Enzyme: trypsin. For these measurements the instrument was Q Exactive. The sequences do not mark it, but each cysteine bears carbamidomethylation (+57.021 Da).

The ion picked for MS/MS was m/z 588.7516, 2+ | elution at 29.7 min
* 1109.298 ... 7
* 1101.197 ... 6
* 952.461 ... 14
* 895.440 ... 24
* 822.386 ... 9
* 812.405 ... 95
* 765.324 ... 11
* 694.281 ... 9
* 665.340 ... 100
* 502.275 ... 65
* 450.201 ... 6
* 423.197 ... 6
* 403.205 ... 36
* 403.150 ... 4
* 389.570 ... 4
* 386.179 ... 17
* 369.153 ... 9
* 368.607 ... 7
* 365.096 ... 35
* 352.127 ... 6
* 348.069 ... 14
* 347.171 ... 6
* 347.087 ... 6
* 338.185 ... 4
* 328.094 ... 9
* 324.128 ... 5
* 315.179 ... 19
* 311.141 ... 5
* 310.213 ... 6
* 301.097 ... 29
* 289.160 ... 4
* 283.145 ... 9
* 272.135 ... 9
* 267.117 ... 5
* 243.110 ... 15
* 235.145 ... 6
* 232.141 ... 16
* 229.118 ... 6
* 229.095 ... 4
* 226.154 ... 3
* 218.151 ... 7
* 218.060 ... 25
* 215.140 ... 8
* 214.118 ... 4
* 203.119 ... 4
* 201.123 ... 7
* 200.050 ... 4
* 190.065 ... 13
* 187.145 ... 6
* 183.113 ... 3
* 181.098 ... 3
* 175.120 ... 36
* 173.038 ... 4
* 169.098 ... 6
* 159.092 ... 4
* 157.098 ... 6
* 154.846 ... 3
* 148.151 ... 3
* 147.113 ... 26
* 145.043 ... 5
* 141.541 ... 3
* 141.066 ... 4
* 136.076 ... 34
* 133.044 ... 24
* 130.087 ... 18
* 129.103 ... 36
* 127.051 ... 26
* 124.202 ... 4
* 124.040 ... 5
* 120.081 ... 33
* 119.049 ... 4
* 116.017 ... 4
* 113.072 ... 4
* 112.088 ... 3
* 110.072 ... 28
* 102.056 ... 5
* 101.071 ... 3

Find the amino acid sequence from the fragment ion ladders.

Precursor m/z 588.7516 at 2+ works out to 1175.489 Da neutral mass.

Reading from the C-terminal end, the y series starts at water plus a proton (19.018):
y1 175.120: +156.102 = R
y2 289.160: +114.040 = N
y3 403.205: +114.045 = N
y4 502.275: +99.070 = V
y5 665.340: +163.065 = Y
y6 812.405: +147.065 = F
The last y ion falls 364.09 short of MH+, which corresponds to a stretch of undetermined residues

Take a proton (1.007) as the start and read the b series from the N-terminus:
b2 218.060: +217.053 = a gap, perhaps C(+57.02) + G
b3 365.096: +147.036 = M(+15.99)

From these steps alone: [217.053]M(ox)FYVNNR.

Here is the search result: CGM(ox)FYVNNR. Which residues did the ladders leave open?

217.053 Da is C(cam)G, whose residues add up to 217.052.
Whole peptide: calculated 1175.485 Da, measured 1175.489.

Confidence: firm
Peaks accounted for:
imm. R-NH3: 112.088
imm. F: 120.081
a1: 133.044
imm. Y: 136.076
y1: 175.120
a2: 190.065
b2-H2O: 200.050
internal VN: 214.118
b2: 218.060
internal NN: 229.095
y2-NH3: 272.135
internal FY-CO: 283.145
y2: 289.160
b3-CH4SO: 301.097
internal FY: 311.141
b3-H2O: 347.087
b3: 365.096
y3-NH3: 386.179
y3: 403.205
y4: 502.275
y5: 665.340
y6: 812.405
y7-CH4SO: 895.440
y8-CH4SO: 952.461